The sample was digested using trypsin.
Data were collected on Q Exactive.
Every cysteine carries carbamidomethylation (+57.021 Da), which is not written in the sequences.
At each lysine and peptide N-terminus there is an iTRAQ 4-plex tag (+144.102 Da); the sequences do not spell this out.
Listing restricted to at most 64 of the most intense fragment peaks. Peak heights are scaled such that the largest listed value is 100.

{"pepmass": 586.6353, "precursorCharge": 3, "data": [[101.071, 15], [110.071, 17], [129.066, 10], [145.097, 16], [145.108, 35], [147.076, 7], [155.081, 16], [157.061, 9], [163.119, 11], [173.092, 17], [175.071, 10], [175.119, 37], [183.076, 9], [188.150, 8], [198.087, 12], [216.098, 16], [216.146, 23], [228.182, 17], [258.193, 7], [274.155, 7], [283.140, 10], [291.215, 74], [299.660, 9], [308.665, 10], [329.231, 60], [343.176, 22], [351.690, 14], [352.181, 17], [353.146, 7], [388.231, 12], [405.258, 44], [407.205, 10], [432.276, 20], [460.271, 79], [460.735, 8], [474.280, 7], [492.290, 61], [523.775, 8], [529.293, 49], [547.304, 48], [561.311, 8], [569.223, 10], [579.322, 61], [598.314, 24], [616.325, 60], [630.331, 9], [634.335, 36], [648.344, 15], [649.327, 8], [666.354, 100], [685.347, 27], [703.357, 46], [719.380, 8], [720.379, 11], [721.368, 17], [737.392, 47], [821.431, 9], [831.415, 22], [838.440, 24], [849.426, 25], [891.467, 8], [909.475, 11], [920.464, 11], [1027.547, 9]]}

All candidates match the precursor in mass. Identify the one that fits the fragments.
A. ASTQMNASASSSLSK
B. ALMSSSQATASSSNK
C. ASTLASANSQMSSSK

Answer: B

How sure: firm, 99%
Assignments:
101.071,Q immonium
145.097,internal-AT-CO
145.108,tag ion
147.076,internal-SS-CO
155.081,internal-AT-H2O
157.061,internal-SS-H2O
173.092,internal-AT
175.071,internal-SS
188.150,a(1)+
198.087,internal-SQ-H2O
216.098,internal-SQ
216.146,b(1)+
291.215,y(1)+
329.231,b(2)+
388.231,y(2)-NH3+
405.258,y(2)+
432.276,a(3)+
460.271,b(3)+
474.280,y(3)-H2O+
492.290,y(3)+
529.293,b(4)-H2O+
547.304,b(4)+
561.311,y(4)-H2O+
579.322,y(4)+
616.325,b(5)-H2O+
634.335,b(5)+
648.344,y(5)-H2O+
649.327,y(5)-NH3+
666.354,y(5)+
703.357,b(6)-H2O+
719.380,y(6)-H2O+
721.368,b(6)+
737.392,y(6)+
821.431,a(7)+
831.415,b(7)-H2O+
838.440,y(7)+
849.426,b(7)+
891.467,y(8)-H2O+
909.475,y(8)+
920.464,b(8)+